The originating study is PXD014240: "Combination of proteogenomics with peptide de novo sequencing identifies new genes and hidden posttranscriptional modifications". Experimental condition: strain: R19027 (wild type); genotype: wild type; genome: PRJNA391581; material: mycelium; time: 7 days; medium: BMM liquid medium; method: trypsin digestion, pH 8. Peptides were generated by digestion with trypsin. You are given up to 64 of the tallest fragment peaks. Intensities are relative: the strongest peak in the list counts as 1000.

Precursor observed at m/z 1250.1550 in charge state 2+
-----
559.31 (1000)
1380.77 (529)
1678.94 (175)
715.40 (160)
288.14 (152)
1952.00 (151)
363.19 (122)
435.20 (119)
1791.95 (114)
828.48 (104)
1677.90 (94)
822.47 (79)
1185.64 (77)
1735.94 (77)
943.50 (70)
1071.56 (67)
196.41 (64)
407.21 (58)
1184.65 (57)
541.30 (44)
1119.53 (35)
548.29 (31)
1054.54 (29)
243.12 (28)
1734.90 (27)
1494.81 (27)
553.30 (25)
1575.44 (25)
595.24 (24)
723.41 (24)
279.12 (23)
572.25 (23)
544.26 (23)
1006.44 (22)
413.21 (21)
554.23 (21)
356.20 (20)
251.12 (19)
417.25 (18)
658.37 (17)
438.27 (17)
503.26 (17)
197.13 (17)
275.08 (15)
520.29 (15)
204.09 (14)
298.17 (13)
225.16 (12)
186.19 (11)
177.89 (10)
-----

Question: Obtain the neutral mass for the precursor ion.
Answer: Neutral mass: 2498.295 Da; formula: (m/z − 1.00728) × 2.

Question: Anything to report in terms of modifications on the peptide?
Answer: Yes. On the peptide: carbamidomethylation on C6.

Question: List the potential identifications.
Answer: GVMFIC[Carbamidomethyl]GGPSLPVLQDLGVPVSEK [near certain, 99%]

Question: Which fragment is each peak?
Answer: 197.13 (internal PV) | 288.14 (b3) | 298.17 (internal PSL) | 363.19 (y3) | 407.21 (a4) | 435.20 (b4) | 520.29 (a5) | 541.30 (y5-H2O) | 548.29 (b5) | 559.31 (y5) | 658.37 (y6) | 715.40 (y7) | 828.48 (y8) | 943.50 (y9) | 1006.44 (b10) | 1054.54 (y10-NH3) | 1071.56 (y10) | 1119.53 (b11) | 1184.65 (y11) | 1380.77 (y13) | 1791.95 (y18) | 1952.00 (y19)

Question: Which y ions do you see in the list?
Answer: y3, y5, y6, y7, y8, y9, y10, y11, y13, y18 and y19.